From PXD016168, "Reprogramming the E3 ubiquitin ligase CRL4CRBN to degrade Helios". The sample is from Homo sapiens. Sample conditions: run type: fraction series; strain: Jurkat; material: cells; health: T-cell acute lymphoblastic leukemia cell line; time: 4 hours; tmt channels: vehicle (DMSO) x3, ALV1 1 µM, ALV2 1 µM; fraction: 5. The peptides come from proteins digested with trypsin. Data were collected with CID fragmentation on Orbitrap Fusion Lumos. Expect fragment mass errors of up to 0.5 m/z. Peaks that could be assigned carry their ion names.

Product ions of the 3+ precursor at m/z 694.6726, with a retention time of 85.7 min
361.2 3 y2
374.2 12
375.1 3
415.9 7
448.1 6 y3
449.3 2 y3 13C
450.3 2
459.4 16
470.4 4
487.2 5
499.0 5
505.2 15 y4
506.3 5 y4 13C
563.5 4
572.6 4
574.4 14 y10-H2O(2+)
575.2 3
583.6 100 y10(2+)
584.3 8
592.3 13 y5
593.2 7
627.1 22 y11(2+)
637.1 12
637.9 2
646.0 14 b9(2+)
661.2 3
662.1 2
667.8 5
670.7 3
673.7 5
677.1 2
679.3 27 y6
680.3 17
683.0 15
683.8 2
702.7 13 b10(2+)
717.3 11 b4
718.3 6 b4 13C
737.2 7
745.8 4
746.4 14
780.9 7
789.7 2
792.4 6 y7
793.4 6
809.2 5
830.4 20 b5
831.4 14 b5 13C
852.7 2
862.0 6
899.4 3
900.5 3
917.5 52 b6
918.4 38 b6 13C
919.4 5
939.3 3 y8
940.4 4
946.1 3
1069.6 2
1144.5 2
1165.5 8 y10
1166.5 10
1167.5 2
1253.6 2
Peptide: [+229.1629]-QETELSPEM[+15.9949]ISSGSWR
Assignment confidence: very strong, 99%
Other contenders: nothing close
Modifications: a TMT 6/10/11-plex tag on the N-terminus and oxidation on M9 | Monoisotopic mass: 2080.9938 Da | Error: +1.0 ppm | Intensity explained: 62% | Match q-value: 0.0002 | Species: Homo sapiens | Observed mass: 2080.996 Da | Residues whose order the peaks leave open: Q1-E4, P7-E8, W15-R16